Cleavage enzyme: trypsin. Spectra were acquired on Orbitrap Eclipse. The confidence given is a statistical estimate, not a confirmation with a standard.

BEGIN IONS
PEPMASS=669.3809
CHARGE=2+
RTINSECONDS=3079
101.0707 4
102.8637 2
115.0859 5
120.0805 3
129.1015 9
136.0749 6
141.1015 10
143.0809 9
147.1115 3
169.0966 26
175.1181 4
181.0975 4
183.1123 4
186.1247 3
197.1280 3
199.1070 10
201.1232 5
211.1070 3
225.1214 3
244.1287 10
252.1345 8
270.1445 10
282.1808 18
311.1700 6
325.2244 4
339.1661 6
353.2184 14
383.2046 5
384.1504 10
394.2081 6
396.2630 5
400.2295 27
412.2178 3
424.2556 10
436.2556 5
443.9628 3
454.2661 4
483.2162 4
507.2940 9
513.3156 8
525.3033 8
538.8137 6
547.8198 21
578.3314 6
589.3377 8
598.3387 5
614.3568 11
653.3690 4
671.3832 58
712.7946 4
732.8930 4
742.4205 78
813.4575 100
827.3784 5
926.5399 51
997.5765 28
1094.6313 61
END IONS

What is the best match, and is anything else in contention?
1) AATPALAAGTLPAGR	99%

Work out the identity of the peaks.
175.12 [y1], 400.23 [y4], 513.32 [y5], 614.36 [y6], 671.38 [y7], 742.42 [y8], 813.46 [y9], 926.54 [y10], 997.58 [y11], 1094.63 [y12], 547.82 [y12++], 598.34 [y13++], 143.08 [b2], 244.13 [b3], 412.22 [b5], 525.30 [b6], 383.20 [y4-NH3], 653.37 [y7-H2O], 538.81 [y12-H2O++], 589.34 [y13-H2O++], 394.21 [b5-H2O], 507.29 [b6-H2O], 578.33 [b7-H2O], 115.09 [a2], 141.10 [int PA-CO], 169.10 [int PA], 181.10 [int TP-H2O], 199.11 [int TP], 252.13 [int ATP-H2O], 270.14 [int ATP], 282.18 [int PAL], 353.22 [int PALA], 424.26 [int PALAA]

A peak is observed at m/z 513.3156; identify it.
The signal at m/z 513.3156 corresponds to y5, namely the last 5 residues (LPAGR), charge 1+.

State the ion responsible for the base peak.
What appears at m/z 813.4575 is y9, namely the last 9 residues (AAGTLPAGR), charge 1+.

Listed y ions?
y1, y4, y5, y6, y7, y8, y9, y10, y11, y12 and y13.